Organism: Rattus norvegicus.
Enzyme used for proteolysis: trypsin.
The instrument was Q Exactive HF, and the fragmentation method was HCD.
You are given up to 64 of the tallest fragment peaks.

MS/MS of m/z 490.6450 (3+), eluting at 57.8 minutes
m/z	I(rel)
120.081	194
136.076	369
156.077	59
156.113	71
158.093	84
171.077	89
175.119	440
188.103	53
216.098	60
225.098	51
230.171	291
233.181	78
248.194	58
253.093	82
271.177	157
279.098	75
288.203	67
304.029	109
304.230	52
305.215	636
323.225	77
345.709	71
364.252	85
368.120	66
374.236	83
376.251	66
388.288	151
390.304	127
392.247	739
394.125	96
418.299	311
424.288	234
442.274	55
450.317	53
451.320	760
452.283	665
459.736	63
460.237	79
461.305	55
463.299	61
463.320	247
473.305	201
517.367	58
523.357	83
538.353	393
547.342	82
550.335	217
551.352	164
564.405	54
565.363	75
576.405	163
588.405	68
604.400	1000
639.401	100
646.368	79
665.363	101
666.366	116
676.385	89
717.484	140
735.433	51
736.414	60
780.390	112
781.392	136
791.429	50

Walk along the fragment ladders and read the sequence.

The precursor's neutral mass is 1468.913 Da, given m/z 490.6450 and charge 3+.

y series, C-terminal end first, starting from the mass of water plus a proton (19.018):
y1 451.320: +432.302 = K(+304.21)
y2 538.353: +87.033 = S
y3 639.401: +101.048 = T
Final y -> MH+: 830.52 = an unread stretch

b series | from N-terminus | start H+ (1.007):
b1 392.247: +391.240 = S with the terminal +304.21
b3 604.400: +212.153 = a gap that fits L/I + V (order open)
b4 717.484: +113.084 = L/I

Between the cleavages of b 717.484 and y 639.401, by the precursor mass: 114.04 = N

Together the steps give [+304.2071]-S{212.153}LNTSK[+304.2071], with each open stretch written as its mass. Each L may be isoleucine.

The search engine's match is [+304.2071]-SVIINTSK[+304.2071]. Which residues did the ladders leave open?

212.153 = VI (calculated 212.152)
Peptide mass: 1468.911 Da (calculated).

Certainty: confident
Peak identities:
451.320  y1
538.353  y2
639.401  y3
392.247  b1
604.400  b3
717.484  b4
735.433  y4-H2O
736.414  y4-NH3
473.305  b2-H2O
364.252  a1
463.320  a2
576.405  a3
305.215  cleaved tag